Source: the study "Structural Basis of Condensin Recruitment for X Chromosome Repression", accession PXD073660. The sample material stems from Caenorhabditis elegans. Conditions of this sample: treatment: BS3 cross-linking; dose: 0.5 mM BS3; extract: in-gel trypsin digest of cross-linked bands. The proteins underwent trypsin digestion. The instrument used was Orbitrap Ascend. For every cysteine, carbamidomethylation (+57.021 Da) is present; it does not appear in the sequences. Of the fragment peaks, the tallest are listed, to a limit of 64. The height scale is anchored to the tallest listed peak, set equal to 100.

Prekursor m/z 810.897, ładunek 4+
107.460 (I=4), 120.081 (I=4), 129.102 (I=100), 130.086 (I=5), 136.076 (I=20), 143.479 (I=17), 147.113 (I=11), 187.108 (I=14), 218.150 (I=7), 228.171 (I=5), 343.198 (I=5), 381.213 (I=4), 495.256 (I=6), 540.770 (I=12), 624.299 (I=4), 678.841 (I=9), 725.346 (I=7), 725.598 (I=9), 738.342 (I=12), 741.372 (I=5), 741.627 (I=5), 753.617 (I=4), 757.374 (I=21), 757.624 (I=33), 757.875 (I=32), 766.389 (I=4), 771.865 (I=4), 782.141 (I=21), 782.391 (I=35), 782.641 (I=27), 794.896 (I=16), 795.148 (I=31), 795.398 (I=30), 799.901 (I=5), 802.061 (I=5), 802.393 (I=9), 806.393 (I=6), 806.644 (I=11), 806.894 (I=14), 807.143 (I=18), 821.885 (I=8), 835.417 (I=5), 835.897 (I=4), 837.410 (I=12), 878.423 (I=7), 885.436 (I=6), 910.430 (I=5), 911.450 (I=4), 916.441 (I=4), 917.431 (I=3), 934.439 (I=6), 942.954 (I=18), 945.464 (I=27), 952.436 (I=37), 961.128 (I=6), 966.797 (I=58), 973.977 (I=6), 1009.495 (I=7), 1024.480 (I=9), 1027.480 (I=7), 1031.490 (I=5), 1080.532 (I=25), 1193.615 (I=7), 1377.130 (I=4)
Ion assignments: y1 +K = 147.11; y2 +A = 218.15; y3 +Y = 381.21; y4 +N = 495.26; y5 +E = 624.30; y6 +N = 738.34; y7 +V = 837.41; y8 +D = 952.44; y9 +K = 1080.53; y9^2+ = 540.77; y10 +L = 1193.62; y11^2+ +Y = 678.84; y13^2+ +IE = 799.90; y21^3+ = 885.44; y22^3+ +M(ox) = 934.44; y23^3+ +P = 966.80; y23^4+ = 725.35; y24^3+ +K = 1009.50; y24^4+ = 757.37; y25^4+ +V = 782.14; b3 +DVK = 343.20; b13^2+ = 821.89; b14^2+ +I = 878.42; b15^2+ +E = 942.95; b16^2+ +Y = 1024.48; b19^3+ +LKD = 802.06; y1-18 = 129.10; y1-17 = 130.09; a2 = 187.11; p-64^4+ = 794.90; p-18^4+ = 806.39; p-17^4+ = 806.64; F immonium = 120.08; Y immonium = 136.08; y23^4+ isotope = 725.60; y24^4+ isotope = 757.62; y24^4+ 2nd isotope = 757.88; y25^4+ isotope = 782.39; y25^4+ 2nd isotope = 782.64; p-64^4+ isotope = 795.15; p-64^4+ 2nd isotope = 795.40; b19^3+ isotope = 802.39; p-17^4+ isotope = 806.89; p-17^4+ 2nd isotope = 807.14
Suggested sequence: DVKPM(ox)SQQFRDFFIEYLKDVNENYAK - 99%
Formula: C147H218N36O45S
Theoretical neutral mass: 3239.5598 Da
Explained intensity: 85%
Bonds covered: 18 of 25
Source protein: Zinc finger protein sdc-3 (sdc-3, P34706)
Organism: Caenorhabditis elegans
Neutral mass: 3239.559 Da
Order taken from the database: S6-F13